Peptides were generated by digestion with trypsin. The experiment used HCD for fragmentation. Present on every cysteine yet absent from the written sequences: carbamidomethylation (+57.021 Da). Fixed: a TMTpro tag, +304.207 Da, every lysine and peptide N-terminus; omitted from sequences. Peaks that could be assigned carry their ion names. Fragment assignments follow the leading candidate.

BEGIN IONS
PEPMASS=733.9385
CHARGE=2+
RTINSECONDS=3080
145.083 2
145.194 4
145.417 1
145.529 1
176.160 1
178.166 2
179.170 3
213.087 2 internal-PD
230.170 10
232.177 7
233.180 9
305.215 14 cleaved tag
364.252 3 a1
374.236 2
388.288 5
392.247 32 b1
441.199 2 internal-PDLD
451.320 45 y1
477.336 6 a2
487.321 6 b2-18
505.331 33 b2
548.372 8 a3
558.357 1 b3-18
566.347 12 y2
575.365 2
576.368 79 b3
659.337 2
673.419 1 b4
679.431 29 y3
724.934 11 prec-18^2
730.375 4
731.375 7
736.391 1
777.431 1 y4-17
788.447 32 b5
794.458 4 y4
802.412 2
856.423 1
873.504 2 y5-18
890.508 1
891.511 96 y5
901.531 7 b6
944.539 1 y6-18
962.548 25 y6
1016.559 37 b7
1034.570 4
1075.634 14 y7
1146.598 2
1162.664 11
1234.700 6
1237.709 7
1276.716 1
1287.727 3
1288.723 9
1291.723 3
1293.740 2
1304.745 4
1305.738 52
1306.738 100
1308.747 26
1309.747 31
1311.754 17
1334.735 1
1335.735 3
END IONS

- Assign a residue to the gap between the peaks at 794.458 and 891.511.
  For a gap of 97.053, the match is proline (P), with residue mass 97.053.

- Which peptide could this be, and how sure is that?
  #1 SLAPDLDK (prob. 0.99)